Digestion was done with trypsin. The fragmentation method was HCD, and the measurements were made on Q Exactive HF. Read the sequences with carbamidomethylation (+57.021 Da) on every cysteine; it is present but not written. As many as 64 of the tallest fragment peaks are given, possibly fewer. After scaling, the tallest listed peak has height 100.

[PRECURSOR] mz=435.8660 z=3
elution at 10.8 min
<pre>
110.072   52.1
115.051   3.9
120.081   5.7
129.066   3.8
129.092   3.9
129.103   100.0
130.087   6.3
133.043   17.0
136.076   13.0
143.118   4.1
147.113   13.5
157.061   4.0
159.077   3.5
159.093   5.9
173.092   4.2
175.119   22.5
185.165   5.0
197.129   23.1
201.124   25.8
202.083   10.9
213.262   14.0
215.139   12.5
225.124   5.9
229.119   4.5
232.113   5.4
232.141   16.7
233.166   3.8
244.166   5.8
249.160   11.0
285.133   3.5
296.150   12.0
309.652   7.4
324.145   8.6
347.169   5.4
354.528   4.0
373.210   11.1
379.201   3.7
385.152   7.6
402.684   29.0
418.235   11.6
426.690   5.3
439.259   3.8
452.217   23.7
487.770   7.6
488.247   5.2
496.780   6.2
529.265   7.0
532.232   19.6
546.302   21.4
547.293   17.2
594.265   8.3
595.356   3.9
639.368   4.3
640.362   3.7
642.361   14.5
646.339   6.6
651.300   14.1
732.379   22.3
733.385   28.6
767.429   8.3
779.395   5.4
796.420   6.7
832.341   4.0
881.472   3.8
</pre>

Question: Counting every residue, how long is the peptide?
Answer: Number of residues: 11.

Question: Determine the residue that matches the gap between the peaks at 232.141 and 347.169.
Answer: The interval measures 115.028 and matches asparagine (N) with deamidation, residue mass 115.027.

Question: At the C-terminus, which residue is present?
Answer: R, arginine.

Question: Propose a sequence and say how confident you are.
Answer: ELCVADRDN[Deamidated]GR (0.99)

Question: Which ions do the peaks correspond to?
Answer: y1 175.12; y2 232.14; y3 347.17; y5(2+) 309.65; y7(2+) 402.68; y8(2+) 452.22; y9(2+) 532.23; b2-18 225.12; b3-18 385.15; a2 215.14; Imm-C(cam) 133.04

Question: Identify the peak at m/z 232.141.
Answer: The identity of the m/z 232.141 peak is y2: the last 2 residues (GR), charge 1+.

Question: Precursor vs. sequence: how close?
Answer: Using the theoretical m/z of 435.8666, one obtains an error of -1.3 ppm.